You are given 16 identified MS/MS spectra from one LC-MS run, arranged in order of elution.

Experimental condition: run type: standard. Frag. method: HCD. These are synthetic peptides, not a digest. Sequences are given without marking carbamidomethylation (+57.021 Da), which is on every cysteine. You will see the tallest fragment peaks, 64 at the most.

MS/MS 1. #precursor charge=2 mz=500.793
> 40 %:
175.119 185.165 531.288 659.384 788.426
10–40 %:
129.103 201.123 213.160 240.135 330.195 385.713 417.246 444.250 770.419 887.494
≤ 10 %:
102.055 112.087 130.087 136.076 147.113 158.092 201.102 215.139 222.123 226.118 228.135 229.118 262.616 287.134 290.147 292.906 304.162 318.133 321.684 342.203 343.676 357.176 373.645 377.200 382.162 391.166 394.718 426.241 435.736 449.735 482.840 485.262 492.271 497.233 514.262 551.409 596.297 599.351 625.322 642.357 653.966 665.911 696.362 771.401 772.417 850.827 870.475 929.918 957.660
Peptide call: IVEKNLER
Conf.: 0.99
Competing matches: none close
Modified residues: none
Monoisotopic mass: 999.5713 Da
Matched peaks:
102.055  immonium E
112.087  immonium R-NH3
158.092  y1-NH3+
175.119  y1+
185.165  a2+
201.123  int(VE-CO)
213.160  b2+
228.135  int(NL)
229.118  int(VE)
287.134  y2-NH3+
304.162  y2+
321.684  y5-NH3++
330.195  y5++
342.203  b3+
357.176  int(NLE)
385.713  y6-H2O++
394.718  y6++
417.246  y3+
435.736  y7-NH3++
444.250  y7++
514.262  y4-NH3+
531.288  y4+
642.357  y5-NH3+
659.384  y5+
770.419  y6-H2O+
771.401  y6-NH3+
788.426  y6+
870.475  y7-NH3+
887.494  y7+

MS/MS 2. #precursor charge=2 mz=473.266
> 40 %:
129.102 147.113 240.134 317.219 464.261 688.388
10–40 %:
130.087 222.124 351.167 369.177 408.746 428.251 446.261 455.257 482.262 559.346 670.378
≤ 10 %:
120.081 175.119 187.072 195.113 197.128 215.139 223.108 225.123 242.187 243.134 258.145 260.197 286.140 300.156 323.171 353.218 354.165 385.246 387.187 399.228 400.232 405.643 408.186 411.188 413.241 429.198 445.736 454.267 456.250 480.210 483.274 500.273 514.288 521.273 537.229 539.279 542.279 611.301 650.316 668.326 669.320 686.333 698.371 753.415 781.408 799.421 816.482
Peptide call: EKEIEGLK
Conf.: 0.99
Competing matches: none close
Modified residues: none
Monoisotopic mass: 944.5179 Da
Matched peaks:
129.102  y1-H2O+
130.087  y1-NH3+
147.113  y1+
187.072  int(EG)
215.139  int(EI-CO)
225.123  int(EI-H2O)
240.134  b2-H2O+
242.187  y2-H2O+
243.134  int(EI)
258.145  b2+
260.197  y2+
300.156  int(IEG)
317.219  y3+
369.177  b3-H2O+
387.187  b3+
400.232  y7-NH3++
408.746  y7++
413.241  int(IEGL)
428.251  y4-H2O+
429.198  int(EIEG)
446.261  y4+
464.261  parent-H2O++
482.262  b4-H2O+
500.273  b4+
559.346  y5+
611.301  b5-H2O+
668.326  b6-H2O+
670.378  y6-H2O+
686.333  b6+
688.388  y6+
781.408  b7-H2O+
799.421  b7+
816.482  y7+

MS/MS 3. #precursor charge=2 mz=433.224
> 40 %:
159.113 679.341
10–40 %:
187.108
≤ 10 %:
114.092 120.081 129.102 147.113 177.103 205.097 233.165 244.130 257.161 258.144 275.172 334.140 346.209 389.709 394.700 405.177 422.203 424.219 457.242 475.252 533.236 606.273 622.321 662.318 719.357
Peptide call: SVGFEAQK
Conf.: 0.99
Competing matches: none close
Modified residues: none
Monoisotopic mass: 864.4341 Da
Matched peaks:
120.081  immonium F
129.102  y1-H2O+
147.113  y1+
159.113  a2+
177.103  int(GF-CO)
187.108  b2+
205.097  int(GF)
244.130  b3+
257.161  y2-H2O+
258.144  y2-NH3+
275.172  y2+
334.140  int(GFE)
346.209  y3+
389.709  y7++
405.177  int(GFEA)
424.219  parent-H2O++
457.242  y4-H2O+
475.252  y4+
622.321  y5+
662.318  y6-NH3+
679.341  y6+

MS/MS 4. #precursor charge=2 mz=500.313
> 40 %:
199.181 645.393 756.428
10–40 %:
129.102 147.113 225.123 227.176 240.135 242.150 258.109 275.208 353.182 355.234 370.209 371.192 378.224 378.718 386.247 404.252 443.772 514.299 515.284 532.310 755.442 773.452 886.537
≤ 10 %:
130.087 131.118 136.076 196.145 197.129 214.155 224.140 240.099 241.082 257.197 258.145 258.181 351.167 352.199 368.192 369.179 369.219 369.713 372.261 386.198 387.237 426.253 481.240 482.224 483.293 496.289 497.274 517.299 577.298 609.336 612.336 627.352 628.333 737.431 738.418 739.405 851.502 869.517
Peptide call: ILQLQEKK
Conf.: 0.99
Competing matches: none close
Modified residues: none
Monoisotopic mass: 998.6124 Da
Matched peaks:
129.102  y1-H2O+
130.087  y1-NH3+
147.113  y1+
199.181  a2+
214.155  int(LQ-CO)
227.176  b2+
240.099  int(QE-H2O)
242.150  int(LQ)
257.197  y2-H2O+
258.109  int(QE)
258.145  y4-NH3++
258.181  y2-NH3+
275.208  y2+
353.182  int(LQE-H2O)
355.234  b3+
370.209  int(QLQ)
371.192  int(LQE)
378.224  y6-H2O++
378.718  y6-NH3++
404.252  y3+
443.772  y7++
483.293  int(LQLQ)
514.299  y4-H2O+
515.284  y4-NH3+
532.310  y4+
645.393  y5+
755.442  y6-H2O+
756.428  y6-NH3+
773.452  y6+
869.517  y7-NH3+
886.537  y7+

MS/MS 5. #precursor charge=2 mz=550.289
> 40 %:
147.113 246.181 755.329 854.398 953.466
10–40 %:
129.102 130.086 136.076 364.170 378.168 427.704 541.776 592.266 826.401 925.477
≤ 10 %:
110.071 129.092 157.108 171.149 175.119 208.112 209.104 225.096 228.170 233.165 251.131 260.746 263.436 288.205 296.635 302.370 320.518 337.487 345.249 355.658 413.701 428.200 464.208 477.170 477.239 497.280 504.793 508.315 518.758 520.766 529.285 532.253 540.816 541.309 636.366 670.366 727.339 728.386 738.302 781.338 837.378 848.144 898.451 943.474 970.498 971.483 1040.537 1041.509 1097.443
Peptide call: RFCQYVVK
Conf.: 0.99
Competing matches: none close
Modified residues: only the fixed ones
Monoisotopic mass: 1098.5644 Da
Matched peaks:
129.102  y1-H2O+
130.086  y1-NH3+
136.076  immonium Y
147.113  y1+
228.170  y2-H2O+
246.181  y2+
296.635  b4++
345.249  y3+
378.168  b5++
427.704  b6++
464.208  b3+
477.239  b7++
508.315  y4+
541.776  parent-NH3++
592.266  b4+
636.366  y5+
727.339  a5+
738.302  b5-NH3+
755.329  b5+
826.401  a6+
837.378  b6-NH3+
854.398  b6+
925.477  a7+
943.474  y7+
953.466  b7+

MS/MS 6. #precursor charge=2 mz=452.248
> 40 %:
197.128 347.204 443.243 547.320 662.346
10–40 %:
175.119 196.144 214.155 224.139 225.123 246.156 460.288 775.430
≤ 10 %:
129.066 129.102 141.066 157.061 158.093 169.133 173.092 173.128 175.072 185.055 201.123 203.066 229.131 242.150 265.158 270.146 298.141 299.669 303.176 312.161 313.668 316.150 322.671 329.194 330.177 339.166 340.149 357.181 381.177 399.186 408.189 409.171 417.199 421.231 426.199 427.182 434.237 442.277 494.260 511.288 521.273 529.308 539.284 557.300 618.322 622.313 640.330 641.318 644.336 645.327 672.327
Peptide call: QLDSLTAR
Conf.: 0.99
Competing matches: none close
Modified residues: none
Monoisotopic mass: 902.4821 Da
Matched peaks:
158.093  y1-NH3+
173.092  int(TA)
173.128  int(SL-CO)
175.072  int(DS-CO)
175.119  y1+
185.055  int(DS-H2O)
201.123  int(SL)
203.066  int(DS)
214.155  a2+
224.139  b2-H2O+
225.123  b2-NH3+
229.131  y2-NH3+
242.150  b2+
246.156  y2+
265.158  y5-H2O++
298.141  int(LDS-H2O)
316.150  int(LDS)
322.671  y6-H2O++
329.194  y3-H2O+
330.177  y3-NH3+
339.166  b3-H2O+
340.149  b3-NH3+
347.204  y3+
357.181  b3+
417.199  int(DSLT)
426.199  b4-H2O+
427.182  b4-NH3+
442.277  y4-H2O+
443.243  parent-H2O++
460.288  y4+
529.308  y5-H2O+
539.284  b5-H2O+
547.320  y5+
640.330  b6-H2O+
641.318  b6-NH3+
644.336  y6-H2O+
662.346  y6+
775.430  y7+

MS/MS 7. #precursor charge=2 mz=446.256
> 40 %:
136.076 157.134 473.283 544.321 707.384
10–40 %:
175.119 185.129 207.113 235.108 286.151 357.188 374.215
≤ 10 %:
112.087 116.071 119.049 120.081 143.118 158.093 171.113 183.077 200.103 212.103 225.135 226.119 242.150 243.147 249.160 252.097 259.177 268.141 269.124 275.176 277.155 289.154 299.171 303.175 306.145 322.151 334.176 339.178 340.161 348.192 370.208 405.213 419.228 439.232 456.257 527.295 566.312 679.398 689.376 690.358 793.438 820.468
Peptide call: ALYAVAQR
Conf.: 0.99
Competing matches: none close
Modified residues: none
Monoisotopic mass: 890.4974 Da
Matched peaks:
112.087  immonium R-NH3
136.076  immonium Y
143.118  int(AV-CO)
157.134  a2+
158.093  y1-NH3+
171.113  int(AV)
175.119  y1+
185.129  b2+
200.103  int(AQ)
207.113  int(YA-CO)
235.108  int(YA)
242.150  int(AVA)
249.160  int(LY-CO)
277.155  int(LY)
286.151  y2-NH3+
299.171  int(VAQ)
303.175  y2+
334.176  int(YAV)
348.192  b3+
357.188  y3-NH3+
370.208  int(AVAQ)
374.215  y3+
405.213  int(YAVA)
419.228  b4+
456.257  y4-NH3+
473.283  y4+
527.295  y5-NH3+
544.321  y5+
690.358  y6-NH3+
707.384  y6+
820.468  y7+

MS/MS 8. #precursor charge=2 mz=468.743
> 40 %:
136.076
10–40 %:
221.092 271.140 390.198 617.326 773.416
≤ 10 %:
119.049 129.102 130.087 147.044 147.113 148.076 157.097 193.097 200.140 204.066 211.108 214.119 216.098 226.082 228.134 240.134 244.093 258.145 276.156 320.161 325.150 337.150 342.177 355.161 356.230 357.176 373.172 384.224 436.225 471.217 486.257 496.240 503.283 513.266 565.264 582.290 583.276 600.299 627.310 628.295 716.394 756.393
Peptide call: YGVNLNEK
Conf.: 0.99
Competing matches: none close
Modified residues: none
Monoisotopic mass: 935.4712 Da
Matched peaks:
129.102  y1-H2O+
130.087  y1-NH3+
136.076  immonium Y
147.113  y1+
157.097  int(GV)
193.097  a2+
200.140  int(NL-CO)
214.119  int(VN)
216.098  int(NE-CO)
221.092  b2+
226.082  int(NE-H2O)
228.134  int(NL)
244.093  int(NE)
258.145  y2-H2O+
271.140  int(GVN)
276.156  y2+
320.161  b3+
342.177  int(NLN)
357.176  int(LNE)
373.172  y3-NH3+
384.224  int(GVNL)
390.198  y3+
471.217  int(NLNE)
486.257  y4-NH3+
503.283  y4+
600.299  y5-NH3+
617.326  y5+
716.394  y6+
756.393  y7-NH3+
773.416  y7+

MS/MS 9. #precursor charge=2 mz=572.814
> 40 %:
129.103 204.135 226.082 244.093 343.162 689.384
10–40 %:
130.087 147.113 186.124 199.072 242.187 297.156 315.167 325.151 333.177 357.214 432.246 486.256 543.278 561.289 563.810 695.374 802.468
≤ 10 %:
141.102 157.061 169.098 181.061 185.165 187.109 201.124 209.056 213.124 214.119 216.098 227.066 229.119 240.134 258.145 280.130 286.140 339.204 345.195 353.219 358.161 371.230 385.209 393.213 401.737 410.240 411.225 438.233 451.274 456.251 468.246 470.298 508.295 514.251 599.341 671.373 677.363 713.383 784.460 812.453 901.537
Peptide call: ENVIKEVEGK
Conf.: 0.99
Competing matches: none close
Modified residues: none
Monoisotopic mass: 1143.6136 Da
Matched peaks:
129.103  y1-H2O+
130.087  y1-NH3+
147.113  y1+
186.124  y2-H2O+
187.109  y2-NH3+
201.124  int(EV-CO)
204.135  y2+
214.119  int(NV)
216.098  a2+
226.082  b2-H2O+
227.066  b2-NH3+
229.119  int(EV)
240.134  int(KE-H2O)
242.187  int(IK)
244.093  b2+
258.145  int(KE)
286.140  int(VEG)
315.167  a3+
325.151  b3-H2O+
333.177  y3+
339.204  int(KEV-H2O)
343.162  b3+
345.195  y6++
353.219  int(IKE-H2O)
357.214  int(KEV)
358.161  int(EVE)
371.230  int(IKE)
401.737  y7++
432.246  y4+
438.233  b4-H2O+
451.274  y8++
456.251  b4+
470.298  int(VIKE)
486.256  int(KEVE)
508.295  y9++
543.278  y5-H2O+
561.289  y5+
563.810  parent-H2O++
671.373  y6-H2O+
689.384  y6+
695.374  b6-H2O+
713.383  b6+
784.460  y7-H2O+
802.468  y7+
812.453  b7+
901.537  y8+

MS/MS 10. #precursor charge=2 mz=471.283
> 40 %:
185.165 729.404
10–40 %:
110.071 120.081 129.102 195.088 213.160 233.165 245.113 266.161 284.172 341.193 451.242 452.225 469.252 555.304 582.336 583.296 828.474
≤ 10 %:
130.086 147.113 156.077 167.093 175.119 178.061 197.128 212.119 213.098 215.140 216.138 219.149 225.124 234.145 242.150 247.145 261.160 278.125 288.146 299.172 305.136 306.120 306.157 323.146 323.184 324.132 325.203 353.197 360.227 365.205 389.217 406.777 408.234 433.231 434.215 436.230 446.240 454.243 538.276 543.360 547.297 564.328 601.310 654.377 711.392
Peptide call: IVFLQGHK
Conf.: 0.99
Competing matches: none close
Modified residues: none
Monoisotopic mass: 940.5494 Da
Matched peaks:
110.071  immonium H
120.081  immonium F
129.102  y1-H2O+
130.086  y1-NH3+
147.113  y1+
167.093  int(GH-CO)
185.165  a2+
195.088  int(GH)
213.160  b2+
219.149  int(VF-CO)
233.165  int(FL-CO)
242.150  int(LQ)
247.145  int(VF)
261.160  int(FL)
266.161  y2-H2O+
284.172  y2+
299.172  int(LQG)
323.146  int(QGH)
323.184  y3-H2O+
341.193  y3+
360.227  b3+
365.205  y6++
389.217  int(FLQ)
436.230  int(LQGH)
446.240  int(FLQG)
451.242  y4-H2O+
452.225  y4-NH3+
469.252  y4+
582.336  y5+
729.404  y6+
828.474  y7+

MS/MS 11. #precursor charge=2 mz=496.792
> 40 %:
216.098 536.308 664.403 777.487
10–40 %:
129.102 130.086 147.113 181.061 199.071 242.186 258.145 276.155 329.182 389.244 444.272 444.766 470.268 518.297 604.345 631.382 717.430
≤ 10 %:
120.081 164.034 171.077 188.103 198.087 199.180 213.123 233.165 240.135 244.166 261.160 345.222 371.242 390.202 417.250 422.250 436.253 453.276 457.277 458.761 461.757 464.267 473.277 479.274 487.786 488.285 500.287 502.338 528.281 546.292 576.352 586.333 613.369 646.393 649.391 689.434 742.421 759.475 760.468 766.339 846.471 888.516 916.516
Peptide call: SQLKFLEK
Conf.: 0.99
Competing matches: none close
Modified residues: none
Monoisotopic mass: 991.5702 Da
Matched peaks:
120.081  immonium F
129.102  y1-H2O+
130.086  y1-NH3+
147.113  y1+
188.103  a2+
198.087  b2-H2O+
199.071  b2-NH3+
216.098  b2+
233.165  int(FL-CO)
242.186  int(LK)
258.145  y2-H2O+
261.160  int(FL)
276.155  y2+
329.182  b3+
389.244  y3+
390.202  int(FLE)
444.272  y7-H2O++
444.766  y7-NH3++
453.276  y7++
457.277  b4+
487.786  parent-H2O++
502.338  int(LKFL)
518.297  y4-H2O+
536.308  y4+
576.352  a5+
586.333  b5-H2O+
604.345  b5+
646.393  y5-H2O+
664.403  y5+
689.434  a6+
717.430  b6+
759.475  y6-H2O+
760.468  y6-NH3+
777.487  y6+
846.471  b7+
888.516  y7-NH3+

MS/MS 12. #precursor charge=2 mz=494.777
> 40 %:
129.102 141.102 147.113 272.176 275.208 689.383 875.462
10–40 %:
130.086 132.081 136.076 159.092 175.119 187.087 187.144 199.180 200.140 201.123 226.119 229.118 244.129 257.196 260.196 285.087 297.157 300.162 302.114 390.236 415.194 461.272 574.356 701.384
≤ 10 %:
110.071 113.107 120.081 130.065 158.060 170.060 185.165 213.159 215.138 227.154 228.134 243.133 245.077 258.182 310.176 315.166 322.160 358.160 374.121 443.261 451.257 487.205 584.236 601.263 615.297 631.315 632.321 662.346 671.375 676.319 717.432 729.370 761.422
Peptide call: IWDLADKK
Conf.: 0.99
Competing matches: none close
Modified residues: none
Monoisotopic mass: 987.5389 Da
Matched peaks:
129.102  y1-H2O+
130.086  y1-NH3+
147.113  y1+
159.092  immonium W
257.196  y2-H2O+
258.182  y2-NH3+
272.176  a2+
275.208  y2+
315.166  int(ADK)
390.236  y3+
415.194  b3+
443.261  y4-H2O+
461.272  y4+
574.356  y5+
671.375  y6-H2O+
689.383  y6+
875.462  y7+

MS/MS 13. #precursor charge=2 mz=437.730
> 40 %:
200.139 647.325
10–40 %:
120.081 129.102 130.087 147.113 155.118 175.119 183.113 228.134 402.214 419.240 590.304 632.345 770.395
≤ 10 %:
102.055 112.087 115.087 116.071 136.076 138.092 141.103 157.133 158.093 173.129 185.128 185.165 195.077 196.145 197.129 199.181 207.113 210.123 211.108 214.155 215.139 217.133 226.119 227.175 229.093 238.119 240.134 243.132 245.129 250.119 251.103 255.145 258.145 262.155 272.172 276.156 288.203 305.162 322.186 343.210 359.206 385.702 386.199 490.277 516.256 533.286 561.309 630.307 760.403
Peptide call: NLGGNPFR
Conf.: 0.99
Competing matches: none close
Modified residues: none
Monoisotopic mass: 873.4457 Da
Matched peaks:
112.087  immonium R-NH3
120.081  immonium F
158.093  y1-NH3+
175.119  y1+
200.139  a2+
210.123  b2-H2O+
211.108  b2-NH3+
217.133  int(PF-CO)
228.134  b2+
229.093  int(GGN)
245.129  int(PF)
305.162  y2-NH3+
322.186  y2+
402.214  y3-NH3+
419.240  y3+
516.256  y4-NH3+
533.286  y4+
590.304  y5+
647.325  y6+
760.403  y7+

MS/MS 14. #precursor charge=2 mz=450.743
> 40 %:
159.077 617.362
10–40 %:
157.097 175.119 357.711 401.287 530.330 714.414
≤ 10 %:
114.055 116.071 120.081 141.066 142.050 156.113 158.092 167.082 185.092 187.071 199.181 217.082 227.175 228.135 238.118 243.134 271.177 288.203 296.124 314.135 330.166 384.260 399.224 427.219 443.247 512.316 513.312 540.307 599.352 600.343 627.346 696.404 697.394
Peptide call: DAPSELLR
Conf.: 0.99
Competing matches: none close
Modified residues: none
Monoisotopic mass: 899.4712 Da
Matched peaks:
157.097  int(PS-CO)
158.092  y1-NH3+
159.077  a2+
167.082  int(PS-H2O)
175.119  y1+
185.092  int(PS)
187.071  b2+
199.181  int(LL-CO)
217.082  int(SE)
227.175  int(LL)
243.134  int(EL)
271.177  y2-NH3+
288.203  y2+
296.124  int(PSE-H2O)
314.135  int(PSE)
330.166  int(SEL)
357.711  y6++
384.260  y3-NH3+
401.287  y3+
427.219  int(PSEL)
443.247  int(SELL)
512.316  y4-H2O+
530.330  y4+
540.307  int(PSELL)
599.352  y5-H2O+
617.362  y5+
696.404  y6-H2O+
697.394  y6-NH3+
714.414  y6+

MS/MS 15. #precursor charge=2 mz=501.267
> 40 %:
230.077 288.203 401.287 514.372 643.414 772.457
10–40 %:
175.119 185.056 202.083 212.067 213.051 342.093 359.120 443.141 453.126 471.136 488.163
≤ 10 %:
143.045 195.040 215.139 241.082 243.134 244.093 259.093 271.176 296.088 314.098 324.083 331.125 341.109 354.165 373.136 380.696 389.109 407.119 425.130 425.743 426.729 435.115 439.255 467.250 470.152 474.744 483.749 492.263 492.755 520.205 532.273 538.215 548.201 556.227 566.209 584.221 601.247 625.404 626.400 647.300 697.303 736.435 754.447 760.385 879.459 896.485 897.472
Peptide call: DNEELILR
Conf.: 0.99
Competing matches: none close
Modified residues: none
Monoisotopic mass: 1000.5189 Da
Matched peaks:
175.119  y1+
202.083  a2+
212.067  b2-H2O+
213.051  b2-NH3+
215.139  int(EL-CO)
230.077  b2+
241.082  int(EE-H2O)
243.134  int(EL)
244.093  int(NE)
259.093  int(EE)
271.176  y2-NH3+
288.203  y2+
331.125  a3+
341.109  b3-H2O+
342.093  b3-NH3+
359.120  b3+
373.136  int(NEE)
401.287  y3+
470.152  b4-H2O+
471.136  b4-NH3+
488.163  b4+
492.263  parent-H2O++
492.755  parent-NH3++
514.372  y4+
584.221  b5-NH3+
601.247  b5+
625.404  y5-H2O+
643.414  y5+
697.303  b6-NH3+
754.447  y6-H2O+
772.457  y6+

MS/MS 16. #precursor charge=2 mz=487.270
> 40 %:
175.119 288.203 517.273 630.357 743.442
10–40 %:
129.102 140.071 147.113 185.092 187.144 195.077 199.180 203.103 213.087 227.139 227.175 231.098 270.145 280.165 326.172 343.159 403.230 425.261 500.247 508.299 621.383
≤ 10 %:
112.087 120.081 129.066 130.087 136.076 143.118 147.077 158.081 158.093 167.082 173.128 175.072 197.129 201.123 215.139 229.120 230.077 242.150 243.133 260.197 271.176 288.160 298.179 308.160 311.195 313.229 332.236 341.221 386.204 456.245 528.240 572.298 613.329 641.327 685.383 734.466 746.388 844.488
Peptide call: ETLLNDIR
Conf.: 0.99
Competing matches: none close
Modified residues: none
Monoisotopic mass: 972.5240 Da
Matched peaks:
112.087  immonium R-NH3
158.093  y1-NH3+
175.119  y1+
187.144  int(TL-CO)
197.129  int(TL-H2O)
199.180  int(LL-CO)
201.123  int(DI-CO)
203.103  a2+
213.087  b2-H2O+
215.139  int(TL)
227.175  int(LL)
229.120  int(DI)
230.077  int(ND)
231.098  b2+
271.176  y2-NH3+
288.203  y2+
326.172  b3-H2O+
341.221  int(LLN)
343.159  int(LND)
386.204  y3-NH3+
403.230  y3+
456.245  int(LLND)
500.247  y4-NH3+
517.273  y4+
613.329  y5-NH3+
630.357  y5+
743.442  y6+
844.488  y7+